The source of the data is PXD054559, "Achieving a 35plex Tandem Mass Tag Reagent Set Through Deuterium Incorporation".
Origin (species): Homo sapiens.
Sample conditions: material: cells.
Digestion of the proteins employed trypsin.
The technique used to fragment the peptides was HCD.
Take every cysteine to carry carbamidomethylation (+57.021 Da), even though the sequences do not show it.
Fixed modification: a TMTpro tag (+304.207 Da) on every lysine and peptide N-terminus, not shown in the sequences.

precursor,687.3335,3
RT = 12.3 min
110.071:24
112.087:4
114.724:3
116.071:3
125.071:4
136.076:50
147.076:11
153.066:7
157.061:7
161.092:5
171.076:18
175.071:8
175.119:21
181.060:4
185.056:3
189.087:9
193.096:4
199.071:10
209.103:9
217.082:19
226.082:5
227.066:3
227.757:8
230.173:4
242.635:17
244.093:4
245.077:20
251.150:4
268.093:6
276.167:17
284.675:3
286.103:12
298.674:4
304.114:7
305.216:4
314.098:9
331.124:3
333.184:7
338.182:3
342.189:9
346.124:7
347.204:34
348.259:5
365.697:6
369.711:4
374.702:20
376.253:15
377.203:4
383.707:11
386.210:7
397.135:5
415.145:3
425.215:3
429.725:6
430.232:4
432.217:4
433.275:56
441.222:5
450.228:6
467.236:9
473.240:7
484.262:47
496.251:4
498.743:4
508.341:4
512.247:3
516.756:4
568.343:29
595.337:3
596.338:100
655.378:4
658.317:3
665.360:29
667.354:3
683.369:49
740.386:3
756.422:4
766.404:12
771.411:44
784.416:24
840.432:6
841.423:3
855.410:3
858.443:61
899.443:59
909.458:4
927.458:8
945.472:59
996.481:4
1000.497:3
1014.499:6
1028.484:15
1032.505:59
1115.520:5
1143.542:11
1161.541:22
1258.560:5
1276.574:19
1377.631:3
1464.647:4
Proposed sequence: AGYSTDESSSSSLHATR (confidence 0.99)
Modifications: only the fixed ones; Molecular formula: C78[13C]7H135N23[15N]2O34; Calculated mass: 2058.9779 Da; Mass error: +0.4 ppm; Intensity explained: 85%; Backbone bonds with an ion: 14 of 16; Protein: RNA-binding protein FXR2 (FXR2, P51116); Neutral mass: 2058.979 Da
Ion assignments:
110.071,immonium H
112.087,immonium R-NH3
136.076,immonium Y
147.076,SS-CO internal
157.061,SS-H2O internal
161.092,ST-CO internal
171.076,ST-H2O internal
175.071,SS internal
175.119,y1
189.087,ST internal
199.071,TD-H2O internal
209.103,HA internal
217.082,TD internal
227.066,DE-H2O internal
242.635,y4(2+)
245.077,DE internal
251.150,LH internal
276.167,y2
286.103,STD-H2O internal
304.114,STD internal
305.216,cleaved tag
338.182,SLH internal
346.124,TDE internal
347.204,y3
348.259,a1
376.253,b1
377.203,y7-H2O(2+)
386.210,y7(2+)
425.215,SSLH internal
429.725,y8(2+)
433.275,b2
467.236,y4-NH3
473.240,y9(2+)
484.262,y4
516.756,y10(2+)
568.343,a3
596.338,b3
655.378,a4
665.360,b4-H2O
667.354,y6-NH3
683.369,b4
756.422,a5
766.404,b5-H2O
771.411,y7
784.416,b5
840.432,y8-H2O
841.423,y8-NH3
858.443,y8
899.443,b6
927.458,y9-H2O
945.472,y9
1000.497,a7
1014.499,y10-H2O
1028.484,b7
1032.505,y10
1115.520,b8
1143.542,y11-H2O
1161.541,y11
1258.560,y12-H2O
1276.574,y12
1377.631,y13
1464.647,y14